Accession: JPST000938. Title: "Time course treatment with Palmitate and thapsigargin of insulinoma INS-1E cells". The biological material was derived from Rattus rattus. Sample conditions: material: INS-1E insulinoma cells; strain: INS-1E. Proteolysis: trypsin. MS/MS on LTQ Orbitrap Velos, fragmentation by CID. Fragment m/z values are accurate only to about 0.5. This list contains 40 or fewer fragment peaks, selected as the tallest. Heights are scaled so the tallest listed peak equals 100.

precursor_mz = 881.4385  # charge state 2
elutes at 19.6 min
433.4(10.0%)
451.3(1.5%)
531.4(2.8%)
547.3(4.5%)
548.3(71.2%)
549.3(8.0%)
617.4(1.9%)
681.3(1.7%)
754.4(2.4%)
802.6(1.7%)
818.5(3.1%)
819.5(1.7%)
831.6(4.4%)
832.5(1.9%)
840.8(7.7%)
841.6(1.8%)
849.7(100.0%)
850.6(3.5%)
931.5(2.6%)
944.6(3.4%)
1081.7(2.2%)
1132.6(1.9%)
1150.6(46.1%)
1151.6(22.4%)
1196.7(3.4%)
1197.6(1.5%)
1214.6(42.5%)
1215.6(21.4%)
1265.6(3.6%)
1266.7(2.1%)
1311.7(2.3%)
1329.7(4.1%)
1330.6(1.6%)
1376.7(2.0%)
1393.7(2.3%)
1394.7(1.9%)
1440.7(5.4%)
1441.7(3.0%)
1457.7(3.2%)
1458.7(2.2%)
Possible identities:
1. [+304.2054]-QDPSVLHTEEM[+15.9949]R [0.99]
Calculated monoisotopic mass: 1760.8670 Da; Backbone bonds with an ion: 7 of 11
Explained peaks:
ion	m/z
b1	433.4
y3	451.3
b2-NH3	531.4
b2	548.3
b2 13C	549.3
a3	617.4
y5	681.3
y6	818.5
y6 13C	819.5
b5	831.6
b5 13C	832.5
y7	931.5
b6	944.6
b7	1081.7
y10-H2O	1196.7
y10	1214.6
y10 13C	1215.6
y11	1329.7
y11 13C	1330.6
b10	1440.7
b10 13C	1441.7